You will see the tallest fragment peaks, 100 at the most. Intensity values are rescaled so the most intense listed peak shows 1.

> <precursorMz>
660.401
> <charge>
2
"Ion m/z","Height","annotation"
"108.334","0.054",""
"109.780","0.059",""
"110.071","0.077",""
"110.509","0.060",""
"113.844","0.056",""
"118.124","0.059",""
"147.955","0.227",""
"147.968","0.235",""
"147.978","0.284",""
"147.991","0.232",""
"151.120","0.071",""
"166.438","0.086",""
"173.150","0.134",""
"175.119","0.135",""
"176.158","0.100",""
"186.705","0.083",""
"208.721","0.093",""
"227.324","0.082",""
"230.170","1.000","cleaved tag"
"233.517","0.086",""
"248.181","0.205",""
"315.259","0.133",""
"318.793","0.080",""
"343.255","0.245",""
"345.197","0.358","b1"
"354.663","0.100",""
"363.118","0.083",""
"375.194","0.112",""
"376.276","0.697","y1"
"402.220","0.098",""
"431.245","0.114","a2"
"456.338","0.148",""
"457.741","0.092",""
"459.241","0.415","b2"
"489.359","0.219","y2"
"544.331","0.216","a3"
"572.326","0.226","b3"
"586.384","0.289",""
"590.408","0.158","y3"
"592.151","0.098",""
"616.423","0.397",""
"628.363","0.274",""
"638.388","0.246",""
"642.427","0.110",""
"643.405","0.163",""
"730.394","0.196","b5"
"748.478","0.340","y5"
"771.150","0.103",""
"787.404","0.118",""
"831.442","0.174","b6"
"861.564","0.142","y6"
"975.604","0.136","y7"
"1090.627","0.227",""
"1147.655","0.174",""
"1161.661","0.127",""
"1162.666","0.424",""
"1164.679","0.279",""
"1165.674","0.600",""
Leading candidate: [+229.1629]-DNLGTTIK[+229.1629]
Match probability: 99%
Runners-up: n/a
Monoisotopic mass: 1318.7862 Da | Share of listed intensity explained: 38% | Taxon: Canis lupus | Order not fixed by the main ion series: G4-T5

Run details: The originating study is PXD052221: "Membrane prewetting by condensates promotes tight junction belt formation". Species sampled: Canis lupus familiaris. Conditions of this sample: strain: MDCK-II. Protease used: trypsin. Measured on Orbitrap Fusion Lumos.